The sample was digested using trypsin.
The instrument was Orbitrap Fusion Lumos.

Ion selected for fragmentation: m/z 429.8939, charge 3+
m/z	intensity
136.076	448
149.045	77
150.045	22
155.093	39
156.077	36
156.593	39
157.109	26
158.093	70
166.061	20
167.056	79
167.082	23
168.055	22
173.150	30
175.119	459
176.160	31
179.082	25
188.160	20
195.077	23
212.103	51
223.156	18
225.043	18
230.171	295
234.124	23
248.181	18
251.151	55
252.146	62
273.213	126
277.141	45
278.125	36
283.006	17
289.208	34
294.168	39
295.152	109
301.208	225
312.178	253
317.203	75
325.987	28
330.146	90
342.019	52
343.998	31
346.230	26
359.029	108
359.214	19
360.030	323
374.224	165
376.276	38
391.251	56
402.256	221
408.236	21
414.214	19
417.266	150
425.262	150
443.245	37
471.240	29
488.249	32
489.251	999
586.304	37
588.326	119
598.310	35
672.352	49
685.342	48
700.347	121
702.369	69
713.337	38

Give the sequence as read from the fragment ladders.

The precursor is at m/z 429.8939, its charge is 3+, and its neutral mass is 1286.660 Da.

Start at 19.018 (water plus a proton) and follow the y series from the C-terminus:
y1 175.119: +156.101 = R
y2 312.178: +137.059 = H
y3 425.262: +113.084 = L/I
y4 588.326: +163.064 = Y
y5 702.369: +114.043 = N
Difference between MH+ and the last y ion: 585.30 = a stretch of undetermined residues

b ladder from the N-terminus, baseline proton = 1.007:
b1 317.203: +316.196 = S with the terminal +229.16
b2 374.224: +57.021 = G
b3 489.251: +115.027 = D
b4 586.304: +97.053 = P
b5 700.347: +114.043 = N

Peptide matched to the spectrum: [+229.1629]-SGDPNYLHR, computed mass 1286.657 Da. Caveat: nothing in these steps tells L from I.

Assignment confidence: 99%
Matched peaks: 175.119: y1+ | 312.178: y2+ | 156.593: y2++ | 425.262: y3+ | 588.326: y4+ | 702.369: y5+ | 317.203: b1+ | 374.224: b2+ | 489.251: b3+ | 586.304: b4+ | 700.347: b5+ | 157.109: y1-H2O+ | 158.093: y1-NH3+ | 294.168: y2-H2O+ | 295.152: y2-NH3+ | 408.236: y3-NH3+ | 685.342: y5-NH3+ | 471.240: b3-H2O+ | 289.208: a1+ | 346.230: a2+ | 672.352: a5+ | 212.103: internal PN | 223.156: internal LH-CO | 251.151: internal LH | 414.214: internal YLH | 488.249: internal PNYL | 136.076: immonium Y | 230.171: whole tag